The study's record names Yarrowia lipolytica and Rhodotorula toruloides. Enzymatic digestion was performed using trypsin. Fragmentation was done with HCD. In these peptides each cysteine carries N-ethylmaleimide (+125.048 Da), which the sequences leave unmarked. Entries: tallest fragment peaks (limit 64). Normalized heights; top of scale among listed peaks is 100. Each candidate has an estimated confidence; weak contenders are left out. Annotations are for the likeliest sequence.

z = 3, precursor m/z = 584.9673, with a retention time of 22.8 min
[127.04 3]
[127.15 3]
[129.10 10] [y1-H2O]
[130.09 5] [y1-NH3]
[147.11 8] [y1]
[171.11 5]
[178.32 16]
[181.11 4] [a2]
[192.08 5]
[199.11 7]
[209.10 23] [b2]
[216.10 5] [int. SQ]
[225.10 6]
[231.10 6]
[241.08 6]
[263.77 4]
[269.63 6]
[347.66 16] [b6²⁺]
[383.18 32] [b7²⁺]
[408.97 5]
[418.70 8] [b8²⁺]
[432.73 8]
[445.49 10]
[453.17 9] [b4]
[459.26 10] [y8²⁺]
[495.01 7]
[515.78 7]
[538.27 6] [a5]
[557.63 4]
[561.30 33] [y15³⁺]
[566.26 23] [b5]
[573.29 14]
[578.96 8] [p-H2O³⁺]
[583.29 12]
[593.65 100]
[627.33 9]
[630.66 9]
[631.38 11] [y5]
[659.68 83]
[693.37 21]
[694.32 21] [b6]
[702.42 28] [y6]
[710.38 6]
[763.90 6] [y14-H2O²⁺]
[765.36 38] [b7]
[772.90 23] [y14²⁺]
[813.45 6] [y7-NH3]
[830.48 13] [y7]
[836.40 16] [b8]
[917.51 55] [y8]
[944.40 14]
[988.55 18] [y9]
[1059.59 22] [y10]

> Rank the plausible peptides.
  AHEDIQAASQAQDIKK 0.99